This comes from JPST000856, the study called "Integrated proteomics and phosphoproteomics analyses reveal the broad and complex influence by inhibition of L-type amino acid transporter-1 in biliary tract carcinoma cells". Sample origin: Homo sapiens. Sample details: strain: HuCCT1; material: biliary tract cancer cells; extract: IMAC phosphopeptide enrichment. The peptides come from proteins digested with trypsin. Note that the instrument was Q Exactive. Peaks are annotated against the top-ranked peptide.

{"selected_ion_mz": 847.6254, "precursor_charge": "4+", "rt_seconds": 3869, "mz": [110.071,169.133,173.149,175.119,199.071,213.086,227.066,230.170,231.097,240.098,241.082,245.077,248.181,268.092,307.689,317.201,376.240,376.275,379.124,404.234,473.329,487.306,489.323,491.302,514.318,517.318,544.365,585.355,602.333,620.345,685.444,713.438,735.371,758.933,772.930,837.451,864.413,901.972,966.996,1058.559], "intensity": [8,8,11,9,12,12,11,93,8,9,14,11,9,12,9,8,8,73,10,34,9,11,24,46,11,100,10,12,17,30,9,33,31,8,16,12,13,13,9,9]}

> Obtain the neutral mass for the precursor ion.
Neutral mass = 4 × (m/z − 1.00728) = 3386.472 Da.

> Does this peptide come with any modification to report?
Yes, it is modified: a TMT 6/10/11-plex tag on the N-terminus, a TMT 6/10/11-plex tag on K10, phosphorylation on S14, phosphorylation on S15 and a TMT 6/10/11-plex tag on K22.

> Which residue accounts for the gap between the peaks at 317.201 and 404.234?
The distance between the peaks is 87.033, which fits the residue mass of serine (S), 87.032.

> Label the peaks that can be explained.
y1 (376.275) | y2 (491.302) | y3 (620.345) | y4 (735.371) | y5 (864.413) | b1 (317.201) | b2 (404.234) | b3 (517.318) | b5 (713.438) | b8 (1058.559) | b10^2+ (772.930) | b11^2+ (837.451) | b12^2+ (901.972) | y3-18 (602.333) | a2 (376.240) | a3 (489.323) | a5 (685.444) | int. TE-18 (213.086) | int. ED-18 (227.066) | int. TE (231.097) | int. ED (245.077) | int. EK[TMT6plex] (487.306) | whole tag (230.170)

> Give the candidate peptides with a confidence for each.
[TMT6plex]-SSLPVTEDEK[TMT6plex]EEES[Phospho]S[Phospho]EEEDEDK[TMT6plex], 99%

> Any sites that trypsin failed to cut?
1 found, after K10.

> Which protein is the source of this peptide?
AT-rich interactive domain-containing protein 4A (ARID4A, P29374), residues 146 to 167.

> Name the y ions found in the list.
y1, y2, y3, y4 and y5.